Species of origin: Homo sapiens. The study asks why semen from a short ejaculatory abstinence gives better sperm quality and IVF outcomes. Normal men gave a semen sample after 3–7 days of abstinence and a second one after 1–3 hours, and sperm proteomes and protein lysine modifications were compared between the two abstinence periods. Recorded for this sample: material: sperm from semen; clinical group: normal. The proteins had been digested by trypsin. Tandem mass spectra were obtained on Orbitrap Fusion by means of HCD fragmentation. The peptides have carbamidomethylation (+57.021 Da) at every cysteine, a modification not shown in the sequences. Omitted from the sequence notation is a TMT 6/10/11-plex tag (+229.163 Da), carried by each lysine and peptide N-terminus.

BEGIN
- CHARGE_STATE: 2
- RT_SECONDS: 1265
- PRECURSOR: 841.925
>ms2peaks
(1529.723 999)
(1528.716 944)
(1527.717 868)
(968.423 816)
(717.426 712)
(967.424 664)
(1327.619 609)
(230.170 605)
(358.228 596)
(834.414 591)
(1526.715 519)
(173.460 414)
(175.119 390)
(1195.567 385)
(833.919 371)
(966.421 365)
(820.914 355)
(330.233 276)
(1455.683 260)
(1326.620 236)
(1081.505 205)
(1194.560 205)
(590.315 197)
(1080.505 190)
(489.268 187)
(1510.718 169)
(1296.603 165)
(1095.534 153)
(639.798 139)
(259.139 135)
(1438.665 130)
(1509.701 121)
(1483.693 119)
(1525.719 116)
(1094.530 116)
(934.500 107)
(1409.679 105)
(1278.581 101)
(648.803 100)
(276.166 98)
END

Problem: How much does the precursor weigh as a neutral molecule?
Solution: The calculation (m/z − 1.00728) × 2 returns 1681.835 Da.

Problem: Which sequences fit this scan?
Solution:
  QMTCTDINTLTR: confident, 99%

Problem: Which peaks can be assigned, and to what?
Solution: y(1)+ = 175.119, intact tag = 230.170, y(2)-NH3+ = 259.139, y(2)+ = 276.166, a(1)+ = 330.233, b(1)+ = 358.228, b(2)+ = 489.268, b(3)+ = 590.315, y(6)+ = 717.426, b(6)+ = 966.421

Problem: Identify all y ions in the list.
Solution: y1, y2 and y6.

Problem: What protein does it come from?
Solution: Outer dense fiber protein 2 (ODF2, Q5BJF6), residues 240 to 251.